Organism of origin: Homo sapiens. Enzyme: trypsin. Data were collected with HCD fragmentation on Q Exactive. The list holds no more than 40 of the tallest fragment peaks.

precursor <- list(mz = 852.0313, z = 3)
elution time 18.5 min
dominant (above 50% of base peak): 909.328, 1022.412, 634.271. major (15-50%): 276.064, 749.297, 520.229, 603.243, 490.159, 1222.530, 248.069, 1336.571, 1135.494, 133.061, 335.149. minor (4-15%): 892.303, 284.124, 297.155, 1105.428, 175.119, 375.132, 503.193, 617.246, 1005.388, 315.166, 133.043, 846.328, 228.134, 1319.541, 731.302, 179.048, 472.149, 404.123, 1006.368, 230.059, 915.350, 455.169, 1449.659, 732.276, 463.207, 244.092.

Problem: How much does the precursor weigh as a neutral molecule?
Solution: 2553.072 Da; that is (m/z − 1.00728) times 3.

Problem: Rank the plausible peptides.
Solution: N[Deamidated]C[Carbamidomethyl]VDINEC[Carbamidomethyl]VLNSLLC[Carbamidomethyl]DNGQC[Carbamidomethyl]R
ID confidence: near certain

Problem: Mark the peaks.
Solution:
133.043,imm C(cam)
175.119,y(1)
228.134,int. IN
244.092,int. NE
248.069,a(2)
276.064,b(2)
297.155,int. LNS-18
315.166,int. LNS
335.149,y(2)
375.132,b(3)
404.123,int. NEC[Carbamidomethyl]
455.169,y(7)^2
463.207,y(3)
472.149,b(4)-18
490.159,b(4)
503.193,y(8)-17^2
520.229,y(4)
603.243,b(5)
617.246,y(5)-17
634.271,y(5)
732.276,y(6)-17
749.297,y(6)
846.328,b(7)
892.303,y(7)-17
909.328,y(7)
1005.388,y(8)-17
1022.412,y(8)
1105.428,b(9)
1135.494,y(9)
1222.530,y(10)
1319.541,y(11)-17
1336.571,y(11)
1449.659,y(12)

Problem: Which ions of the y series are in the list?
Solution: y1, y2, y3, y4, y5, y6, y7, y8, y9, y10, y11 and y12.

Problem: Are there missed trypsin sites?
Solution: Count: 0.

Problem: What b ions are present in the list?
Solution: b2, b3, b4, b5, b7 and b9.